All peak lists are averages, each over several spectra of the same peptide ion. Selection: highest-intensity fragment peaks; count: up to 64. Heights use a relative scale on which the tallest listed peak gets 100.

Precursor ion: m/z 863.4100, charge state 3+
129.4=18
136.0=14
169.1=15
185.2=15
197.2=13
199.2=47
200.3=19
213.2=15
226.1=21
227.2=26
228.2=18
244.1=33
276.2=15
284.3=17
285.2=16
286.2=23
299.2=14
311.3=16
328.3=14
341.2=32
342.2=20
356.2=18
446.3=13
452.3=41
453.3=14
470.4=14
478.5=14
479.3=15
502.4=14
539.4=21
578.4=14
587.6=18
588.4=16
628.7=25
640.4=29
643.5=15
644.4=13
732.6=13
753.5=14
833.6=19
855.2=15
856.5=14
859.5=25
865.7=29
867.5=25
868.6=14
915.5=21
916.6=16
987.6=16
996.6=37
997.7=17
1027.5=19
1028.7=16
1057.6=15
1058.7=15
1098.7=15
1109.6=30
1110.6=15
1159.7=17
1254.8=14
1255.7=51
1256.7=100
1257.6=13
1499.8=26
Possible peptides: {"LGNALM[Oxidation]QDPAMSSM[Oxidation]LENLTSPAHK": "50%", "LGNALM[Oxidation]QDPAM[Oxidation]SSMLENLTSPAHK": "50%"}
Fragment matches for the leading candidate:
129.4=18 "none"
136.0=14 "none"
169.1=15 "none"
185.2=15 "none"
197.2=13 "none"
199.2=47 "none"
200.3=19 "none"
213.2=15 "none"
226.1=21 "none"
227.2=26 "none"
228.2=18 "none"
244.1=33 "none"
276.2=15 "none"
284.3=17 "y2"
285.2=16 "none"
286.2=23 "none"
299.2=14 "none"
311.3=16 "none"
328.3=14 "none"
341.2=32 "none"
342.2=20 "none"
356.2=18 "b4"
446.3=13 "none"
452.3=41 "y4"
453.3=14 "y4 iso1"
470.4=14 "none"
478.5=14 "none"
479.3=15 "none"
502.4=14 "none"
539.4=21 "y5"
578.4=14 "none"
587.6=18 "none"
588.4=16 "none"
628.7=25 "none"
640.4=29 "y6"
643.5=15 "none"
644.4=13 "none"
732.6=13 "none"
753.5=14 "y7"
833.6=19 "none"
855.2=15 "none"
856.5=14 "y16-H2O^2"
859.5=25 "b8"
865.7=29 "y16^2"
867.5=25 "y8"
868.6=14 "y8 iso1"
915.5=21 "none"
916.6=16 "none"
987.6=16 "none"
996.6=37 "y9"
997.7=17 "y9 iso1"
1027.5=19 "b10"
1028.7=16 "none"
1057.6=15 "none"
1058.7=15 "none"
1098.7=15 "none"
1109.6=30 "y10"
1110.6=15 "y10 iso1"
1159.7=17 "none"
1254.8=14 "none"
1255.7=51 "none"
1256.7=100 "y11"
1257.6=13 "y11 iso1"
1499.8=26 "none"

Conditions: organism=Zea mays. Ion dissociation was performed by HCD. Fragment m/z values are accurate only to about 0.5.